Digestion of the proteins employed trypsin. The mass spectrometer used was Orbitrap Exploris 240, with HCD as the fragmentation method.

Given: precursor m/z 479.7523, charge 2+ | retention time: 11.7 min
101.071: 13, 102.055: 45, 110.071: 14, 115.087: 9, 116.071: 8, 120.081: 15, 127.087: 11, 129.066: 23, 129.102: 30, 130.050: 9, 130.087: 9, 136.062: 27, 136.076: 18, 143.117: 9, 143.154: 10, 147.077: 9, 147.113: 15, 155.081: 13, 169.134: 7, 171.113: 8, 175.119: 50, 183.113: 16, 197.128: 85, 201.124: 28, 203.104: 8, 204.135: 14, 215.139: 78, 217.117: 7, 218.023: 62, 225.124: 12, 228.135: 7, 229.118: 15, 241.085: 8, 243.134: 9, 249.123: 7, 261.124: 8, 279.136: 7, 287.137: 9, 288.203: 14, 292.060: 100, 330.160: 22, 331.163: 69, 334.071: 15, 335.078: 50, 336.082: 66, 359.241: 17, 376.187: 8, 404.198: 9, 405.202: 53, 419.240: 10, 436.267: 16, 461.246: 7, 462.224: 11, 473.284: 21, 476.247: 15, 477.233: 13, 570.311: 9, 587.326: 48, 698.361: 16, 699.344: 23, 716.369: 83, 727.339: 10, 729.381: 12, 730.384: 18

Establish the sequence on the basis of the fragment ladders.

The uncharged mass of the precursor at m/z 479.7523 (2+) is 957.490 Da.

y ladder, starting at 19.018 for water plus a proton, read from the C-terminus:
y1 175.119: +156.101 = R
y2 288.203: +113.084 = L/I
y3 359.241: +71.038 = A
y4 473.284: +114.043 = N
y5 587.326: +114.042 = N
y6 716.369: +129.043 = E
Gap from the last y ion to MH+: 242.13 = maybe E + L/I, or K + N; order not shown

From these steps alone: <242.13>ENNALR. Each L may be isoleucine.

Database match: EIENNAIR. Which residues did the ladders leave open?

242.13 = EI (calculated 242.127)
Its calculated mass is 957.488 Da, and the precursor gives 957.490.

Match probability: 0.99
Identified fragments: y(1) 175.119; y(2) 288.203; y(3) 359.241; y(4) 473.284; y(5) 587.326; y(6) 716.369; b(2) 243.134; y(6)-H2O 698.361; y(6)-NH3 699.344; b(2)-H2O 225.124; a(1) 102.055; a(2) 215.139